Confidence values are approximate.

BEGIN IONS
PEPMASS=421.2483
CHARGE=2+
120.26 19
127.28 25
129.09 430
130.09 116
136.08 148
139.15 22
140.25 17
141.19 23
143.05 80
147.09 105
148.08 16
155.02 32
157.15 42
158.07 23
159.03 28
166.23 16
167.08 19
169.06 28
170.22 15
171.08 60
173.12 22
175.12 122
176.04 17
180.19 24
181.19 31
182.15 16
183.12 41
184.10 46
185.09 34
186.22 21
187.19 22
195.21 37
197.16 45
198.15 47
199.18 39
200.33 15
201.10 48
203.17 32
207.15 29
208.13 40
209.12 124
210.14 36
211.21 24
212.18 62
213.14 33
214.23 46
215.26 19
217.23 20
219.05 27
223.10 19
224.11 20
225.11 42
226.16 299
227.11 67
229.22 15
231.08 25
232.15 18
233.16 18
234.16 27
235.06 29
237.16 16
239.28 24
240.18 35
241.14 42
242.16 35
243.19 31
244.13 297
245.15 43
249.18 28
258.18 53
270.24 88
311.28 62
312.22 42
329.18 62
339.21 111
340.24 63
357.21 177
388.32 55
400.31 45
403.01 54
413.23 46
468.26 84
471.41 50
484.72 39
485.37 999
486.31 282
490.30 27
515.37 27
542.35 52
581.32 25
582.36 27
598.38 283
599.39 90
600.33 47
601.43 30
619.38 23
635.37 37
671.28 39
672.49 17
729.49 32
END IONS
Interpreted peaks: {"y_1 +K": 147.09, "y_2 +P": 244.13, "y_4 +KL": 485.37, "y_5 +N": 599.39, "b_5": 598.38, "y_1-H2O": 129.09, "y_5-NH3": 582.36, "b_2-H2O": 225.11, "b_4-NH3": 468.26, "a_3": 329.18, "y_2-H2O or b_2-NH3": 226.16, "y_3-H2O or b_3-H2O": 339.21, "b_3 or y_3": 357.21, "y_4 iso1": 486.31, "y_5 iso1": 600.33}
Best hit: NQNKLPK
Reliability: moderate
Observed mass: 840.482 Da

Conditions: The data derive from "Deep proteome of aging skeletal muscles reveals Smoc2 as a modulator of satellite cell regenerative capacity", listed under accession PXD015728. Sample: Homo sapiens. The peptides result from digestion with trypsin. Data acquired on Orbitrap Fusion Lumos. Low-resolution MS/MS; allow 0.5 m/z on fragment masses.